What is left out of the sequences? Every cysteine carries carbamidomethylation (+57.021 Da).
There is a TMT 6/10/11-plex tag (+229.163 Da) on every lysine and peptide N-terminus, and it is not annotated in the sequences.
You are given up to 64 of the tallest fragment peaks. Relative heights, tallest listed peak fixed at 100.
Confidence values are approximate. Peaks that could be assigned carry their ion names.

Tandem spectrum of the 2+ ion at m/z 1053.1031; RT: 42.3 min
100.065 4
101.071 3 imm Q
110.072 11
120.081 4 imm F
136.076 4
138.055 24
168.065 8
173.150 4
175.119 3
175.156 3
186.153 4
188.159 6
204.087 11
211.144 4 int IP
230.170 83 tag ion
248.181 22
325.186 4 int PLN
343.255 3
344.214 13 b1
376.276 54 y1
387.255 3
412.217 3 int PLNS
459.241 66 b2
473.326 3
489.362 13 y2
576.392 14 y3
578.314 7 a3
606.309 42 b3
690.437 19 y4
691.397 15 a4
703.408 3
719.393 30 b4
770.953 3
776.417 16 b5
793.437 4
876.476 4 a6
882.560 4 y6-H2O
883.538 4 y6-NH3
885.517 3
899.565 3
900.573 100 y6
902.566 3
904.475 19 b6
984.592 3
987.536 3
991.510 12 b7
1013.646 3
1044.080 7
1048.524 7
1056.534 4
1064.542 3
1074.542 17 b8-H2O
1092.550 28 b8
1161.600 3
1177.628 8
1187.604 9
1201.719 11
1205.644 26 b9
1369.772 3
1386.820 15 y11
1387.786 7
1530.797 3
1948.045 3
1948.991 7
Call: NDFIGQSTIPLNSLK
ID confidence: confident
PTMs: only the fixed ones | Calculated monoisotopic mass: 2104.1934 Da | Error: -0.8 ppm | Share of listed intensity explained: 74% | Bond coverage: 13 of 14 | Observed mass: 2104.192 Da

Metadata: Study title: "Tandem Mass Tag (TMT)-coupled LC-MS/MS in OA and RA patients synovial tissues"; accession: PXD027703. Sampled organism(s): Homo sapiens. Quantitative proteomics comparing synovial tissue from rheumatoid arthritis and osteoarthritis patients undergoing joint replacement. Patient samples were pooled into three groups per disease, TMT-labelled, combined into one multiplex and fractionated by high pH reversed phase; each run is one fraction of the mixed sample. Synovial tissue lysed in SDT buffer (SDS, Tris, DTT), trypsin digestion, TMT labelling, high pH reversed-phase fractionation into fractions, LC-MS/MS on Q Exactive. Sample conditions: run type: fraction series; material: synovial tissue; mixed groups: rheumatoid arthritis pools and osteoarthritis pools; extract: high pH reversed-phase peptide fraction. The proteins were cleaved with trypsin. Instrument: Q Exactive, HCD.